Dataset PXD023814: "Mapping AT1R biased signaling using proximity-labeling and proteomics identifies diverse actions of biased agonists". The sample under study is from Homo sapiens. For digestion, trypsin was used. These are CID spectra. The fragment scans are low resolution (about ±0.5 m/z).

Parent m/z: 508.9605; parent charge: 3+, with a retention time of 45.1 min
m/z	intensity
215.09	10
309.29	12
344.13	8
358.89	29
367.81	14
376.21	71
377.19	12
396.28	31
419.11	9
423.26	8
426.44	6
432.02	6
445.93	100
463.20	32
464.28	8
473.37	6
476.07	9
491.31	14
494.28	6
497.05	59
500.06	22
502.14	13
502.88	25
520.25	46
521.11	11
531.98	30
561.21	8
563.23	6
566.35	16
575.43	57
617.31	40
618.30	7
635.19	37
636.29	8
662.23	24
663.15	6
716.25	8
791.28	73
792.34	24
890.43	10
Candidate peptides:
  (+229.16)-VFSVEVDGSK(+229.16): 0.99
Mods: a TMT 6/10/11-plex tag on the N-terminus and a TMT 6/10/11-plex tag on K10
Elemental formula: C63[13C]8H115N13[15N]2O21
Monoisotopic mass: 1523.8601 Da
Matched intensity: 74%
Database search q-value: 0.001
Taxon: Homo sapiens
Peptide ends: one end was not made by the enzyme
Stretches of unproven order: V1-F2
Peak labels: 367.81 -> y5++, 376.21 -> y1, 377.19 -> y1 M+1, 396.28 -> b5++, 423.26 -> y6-H2O++, 432.02 -> y6++, 445.93 -> b6++, 463.20 -> y2, 464.28 -> y2 M+1, 476.07 -> b2, 494.28 -> b7-H2O++, 502.88 -> precursor-H2O+++, 520.25 -> y3, 521.11 -> y3 M+1, 531.98 -> b8++, 563.23 -> b3, 566.35 -> b9-H2O++, 575.43 -> b9++, 635.19 -> y4, 636.29 -> y4 M+1, 662.23 -> b4, 663.15 -> b4 M+1, 716.25 -> y5-H2O, 791.28 -> b5, 792.34 -> b5 M+1, 890.43 -> b6